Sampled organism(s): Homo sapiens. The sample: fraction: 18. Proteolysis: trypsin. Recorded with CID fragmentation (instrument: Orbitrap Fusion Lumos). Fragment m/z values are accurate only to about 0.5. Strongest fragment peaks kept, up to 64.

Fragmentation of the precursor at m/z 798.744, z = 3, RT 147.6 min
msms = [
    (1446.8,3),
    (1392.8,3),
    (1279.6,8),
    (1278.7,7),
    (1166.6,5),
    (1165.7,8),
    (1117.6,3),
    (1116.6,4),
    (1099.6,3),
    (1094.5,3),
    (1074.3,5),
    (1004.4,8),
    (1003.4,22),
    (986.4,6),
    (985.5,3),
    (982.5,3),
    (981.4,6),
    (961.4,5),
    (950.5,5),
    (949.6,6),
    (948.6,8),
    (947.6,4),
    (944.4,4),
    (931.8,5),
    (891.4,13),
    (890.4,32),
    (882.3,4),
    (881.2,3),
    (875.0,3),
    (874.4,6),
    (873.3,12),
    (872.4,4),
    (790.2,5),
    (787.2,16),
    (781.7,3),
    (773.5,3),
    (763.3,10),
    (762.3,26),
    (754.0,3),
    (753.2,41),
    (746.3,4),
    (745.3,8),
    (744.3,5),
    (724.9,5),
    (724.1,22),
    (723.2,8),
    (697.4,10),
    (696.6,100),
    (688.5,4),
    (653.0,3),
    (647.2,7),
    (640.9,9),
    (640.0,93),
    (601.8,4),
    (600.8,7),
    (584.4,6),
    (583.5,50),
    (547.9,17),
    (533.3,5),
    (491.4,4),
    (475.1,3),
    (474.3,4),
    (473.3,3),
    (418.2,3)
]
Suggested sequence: (+229.16)-LYC(+57.02)SEVLAILLQDNDENR (secure, 99%)
Modifications: a TMT 6/10/11-plex tag on the N-terminus and carbamidomethylation on C3; Theoretical neutral mass: 2393.2100 Da; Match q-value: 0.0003; Protein match: Beta-catenin-like protein 1 (CTNNBL1, Q8WYA6); Taxon: Homo sapiens; Residues the ladder does not order: L1-V6, E16-R18
Fragment annotation:
y3 418.2
y4 533.3
b7++ 547.9
b8++ 583.5
b9++ 640.0
y5 647.2
b10++ 696.6
y6-NH3 745.3
y6-NH3 13C 746.3
b11++ 753.2
y6 762.3
y6 13C 763.3
y7-H2O 872.4
y7-NH3 873.3
y7-NH3 13C 874.4
y7 890.4
y7 13C 891.4
b6 981.4
b6 13C 982.5
y8-H2O 985.5
y8-NH3 986.4
y8 1003.4
y8 13C 1004.4
b7 1094.5
y9 1116.6
y9 13C 1117.6
b8 1165.7
b8 13C 1166.6
b9 1278.7